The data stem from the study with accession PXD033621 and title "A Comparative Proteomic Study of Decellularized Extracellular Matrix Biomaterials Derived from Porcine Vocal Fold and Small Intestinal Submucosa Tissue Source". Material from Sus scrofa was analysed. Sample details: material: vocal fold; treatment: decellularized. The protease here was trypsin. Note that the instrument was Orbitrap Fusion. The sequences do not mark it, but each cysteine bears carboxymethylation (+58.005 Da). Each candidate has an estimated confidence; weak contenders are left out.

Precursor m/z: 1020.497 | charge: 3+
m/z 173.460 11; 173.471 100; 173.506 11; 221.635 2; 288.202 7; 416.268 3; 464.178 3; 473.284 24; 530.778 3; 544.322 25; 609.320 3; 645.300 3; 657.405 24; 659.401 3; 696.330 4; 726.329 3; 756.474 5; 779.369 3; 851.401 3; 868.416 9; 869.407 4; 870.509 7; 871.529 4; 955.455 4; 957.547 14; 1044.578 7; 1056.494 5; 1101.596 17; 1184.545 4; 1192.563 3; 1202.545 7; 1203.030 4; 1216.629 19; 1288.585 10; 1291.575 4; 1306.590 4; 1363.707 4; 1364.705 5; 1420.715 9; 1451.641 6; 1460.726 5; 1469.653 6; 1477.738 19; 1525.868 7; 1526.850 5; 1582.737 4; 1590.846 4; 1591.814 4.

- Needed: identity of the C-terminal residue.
  R (arginine).

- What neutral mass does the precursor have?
  The neutral mass is 3058.469 Da, from (m/z − 1.00728) × 3.

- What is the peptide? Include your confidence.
  AQGPDGGLTASTYSYLGGFDGSSNVLAGQLR
Certainty: secure, 99%

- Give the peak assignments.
  288.20: y_2+, 473.28: y_4+, 544.32: y_5+, 657.41: y_6+, 696.33: b_8+, 756.47: y_7+, 779.37: b_9-H2O+, 868.42: b_10+, 870.51: y_8+, 955.46: b_11+, 957.55: y_9+, 1044.58: y_10+, 1056.49: b_12+, 1101.60: y_11+, 1216.63: y_12+, 1288.59: b_14-H2O+, 1306.59: b_14+, 1363.71: y_13+, 1364.71: y_13+ isotope, 1420.72: y_14+, 1451.64: b_15-H2O+, 1460.73: y_15-NH3+, 1469.65: b_15+, 1477.74: y_15+, 1582.74: b_16+

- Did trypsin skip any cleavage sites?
  There are none.

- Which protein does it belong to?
  Nicotinate phosphoribosyltransferase (NAPRT, A0A8D1GQD1), residues 376 to 406 (not unique: other genes encoding it, 6).

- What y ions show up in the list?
  y2, y4, y5, y6, y7, y8, y9, y10, y11, y12, y13, y14 and y15.

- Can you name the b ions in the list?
  b8, b10, b11, b12, b14, b15 and b16.